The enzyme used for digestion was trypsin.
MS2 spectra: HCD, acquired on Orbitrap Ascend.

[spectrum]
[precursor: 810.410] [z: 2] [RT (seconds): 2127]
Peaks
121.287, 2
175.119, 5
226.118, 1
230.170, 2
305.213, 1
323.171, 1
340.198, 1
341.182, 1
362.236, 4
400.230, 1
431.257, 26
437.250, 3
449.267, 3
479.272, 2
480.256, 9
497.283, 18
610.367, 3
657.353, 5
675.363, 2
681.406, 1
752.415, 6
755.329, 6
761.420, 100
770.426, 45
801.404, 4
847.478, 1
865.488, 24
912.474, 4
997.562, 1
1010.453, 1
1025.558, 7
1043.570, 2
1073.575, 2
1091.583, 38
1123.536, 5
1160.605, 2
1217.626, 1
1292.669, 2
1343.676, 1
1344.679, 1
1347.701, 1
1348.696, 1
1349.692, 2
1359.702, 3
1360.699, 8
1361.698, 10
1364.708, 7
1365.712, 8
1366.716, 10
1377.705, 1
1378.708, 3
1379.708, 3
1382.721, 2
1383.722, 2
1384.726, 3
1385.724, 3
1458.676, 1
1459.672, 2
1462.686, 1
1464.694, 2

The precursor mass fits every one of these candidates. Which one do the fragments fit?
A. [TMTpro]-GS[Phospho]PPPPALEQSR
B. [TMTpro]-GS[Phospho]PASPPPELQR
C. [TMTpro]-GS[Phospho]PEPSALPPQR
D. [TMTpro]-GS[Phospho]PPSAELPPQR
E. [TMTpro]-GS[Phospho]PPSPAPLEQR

[TMTpro]-GS[Phospho]PEPSALPPQR (C). The b and y ion matches total 3 for A, 3 for B, 11 for C, 8 for D and 3 for E.

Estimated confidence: 0.99
Interpreted peaks:
ion	m/z
y1	175.119
PQ internal	226.118
intact tag	305.213
PPQ internal	323.171
b1	362.236
y3	400.230
b2-H3PO4	431.257
y4-H2O	479.272
y4-NH3	480.256
y4	497.283
y5	610.367
b4-H3PO4	657.353
y6	681.406
b4	755.329
p-H3PO4²⁺	761.420
p-H2O²⁺	801.404
y8-H2O	847.478
y8	865.488
b7-H3PO4	912.474
b7	1010.453
b8-H3PO4	1025.558
y10-H2O	1073.575
y10	1091.583
b8	1123.536
y11-H3PO4	1160.605